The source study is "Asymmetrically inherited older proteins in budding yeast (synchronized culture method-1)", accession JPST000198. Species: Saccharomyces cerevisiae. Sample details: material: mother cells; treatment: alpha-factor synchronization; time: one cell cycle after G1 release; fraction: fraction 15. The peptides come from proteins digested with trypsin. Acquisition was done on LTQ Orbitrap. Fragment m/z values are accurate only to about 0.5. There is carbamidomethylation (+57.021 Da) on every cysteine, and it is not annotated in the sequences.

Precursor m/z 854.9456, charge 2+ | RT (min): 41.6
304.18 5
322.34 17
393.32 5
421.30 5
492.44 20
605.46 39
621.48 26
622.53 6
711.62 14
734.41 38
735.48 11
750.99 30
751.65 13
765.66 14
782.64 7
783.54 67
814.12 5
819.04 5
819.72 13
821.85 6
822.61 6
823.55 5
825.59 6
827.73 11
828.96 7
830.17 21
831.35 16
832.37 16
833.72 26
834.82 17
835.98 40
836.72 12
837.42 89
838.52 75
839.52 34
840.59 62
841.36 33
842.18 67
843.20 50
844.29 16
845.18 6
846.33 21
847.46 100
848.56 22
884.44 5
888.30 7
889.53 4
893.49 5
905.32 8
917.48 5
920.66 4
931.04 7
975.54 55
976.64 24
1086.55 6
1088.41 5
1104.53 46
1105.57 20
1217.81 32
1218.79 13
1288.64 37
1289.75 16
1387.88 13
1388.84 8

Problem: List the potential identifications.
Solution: AHLVAIEKPECTGQR (near certain, 99%)

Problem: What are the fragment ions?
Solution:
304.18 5 b3-H2O+
322.34 17 b3+
393.32 5 a4+
421.30 5 b4+
492.44 20 b5+
605.46 39 b6+
621.48 26 y5+
622.53 6 y5+ M+1
711.62 14 ?
734.41 38 b7+
735.48 11 b7+ M+1
750.99 30 y13++
751.65 13 ?
765.66 14 ?
782.64 7 ?
783.54 67 ?
814.12 5 ?
819.04 5 ?
819.72 13 y14++
821.85 6 ?
822.61 6 ?
823.55 5 ?
825.59 6 ?
827.73 11 ?
828.96 7 ?
830.17 21 ?
831.35 16 ?
832.37 16 ?
833.72 26 ?
834.82 17 ?
835.98 40 ?
836.72 12 ?
837.42 89 ?
838.52 75 ?
839.52 34 ?
840.59 62 ?
841.36 33 ?
842.18 67 ?
843.20 50 ?
844.29 16 ?
845.18 6 ?
846.33 21 prec-H2O++
847.46 100 y7+
848.56 22 y7+ M+1
884.44 5 ?
888.30 7 ?
889.53 4 ?
893.49 5 ?
905.32 8 ?
917.48 5 ?
920.66 4 ?
931.04 7 ?
975.54 55 y8+
976.64 24 y8+ M+1
1086.55 6 y9-H2O+
1088.41 5 ?
1104.53 46 y9+
1105.57 20 y9+ M+1
1217.81 32 y10+
1218.79 13 y10+ M+1
1288.64 37 y11+
1289.75 16 y11+ M+1
1387.88 13 y12+
1388.84 8 ?